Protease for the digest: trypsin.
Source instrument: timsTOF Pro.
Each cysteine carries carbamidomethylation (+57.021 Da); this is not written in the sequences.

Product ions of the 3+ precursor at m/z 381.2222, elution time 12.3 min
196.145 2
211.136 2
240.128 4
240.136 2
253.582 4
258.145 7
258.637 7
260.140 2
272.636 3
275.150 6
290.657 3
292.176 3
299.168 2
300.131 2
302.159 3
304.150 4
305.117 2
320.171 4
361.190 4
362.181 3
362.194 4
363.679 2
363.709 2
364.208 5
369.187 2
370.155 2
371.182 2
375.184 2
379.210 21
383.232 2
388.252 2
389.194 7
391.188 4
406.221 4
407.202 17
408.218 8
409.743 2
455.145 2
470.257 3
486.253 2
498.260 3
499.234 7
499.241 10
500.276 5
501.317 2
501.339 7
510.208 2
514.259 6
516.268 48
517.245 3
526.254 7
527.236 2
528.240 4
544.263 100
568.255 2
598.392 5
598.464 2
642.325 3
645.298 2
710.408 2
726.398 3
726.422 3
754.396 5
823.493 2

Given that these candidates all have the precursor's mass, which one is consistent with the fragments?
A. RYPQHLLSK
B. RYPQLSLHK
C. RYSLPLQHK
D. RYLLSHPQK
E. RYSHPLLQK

Pick E, RYSHPLLQK.

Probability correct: 99%
Annotation: 258.145 (y2-NH3); 272.636 (b4++); 292.176 (a2); 302.159 (b2-H2O); 320.171 (b2); 369.187 (b6-NH3++); 379.210 (a3); 388.252 (y3); 389.194 (b3-H2O); 407.202 (b3); 501.339 (y4); 516.268 (a4); 526.254 (b4-H2O); 527.236 (b4-NH3); 544.263 (b4); 598.392 (y5); 726.398 (a6); 754.396 (b6)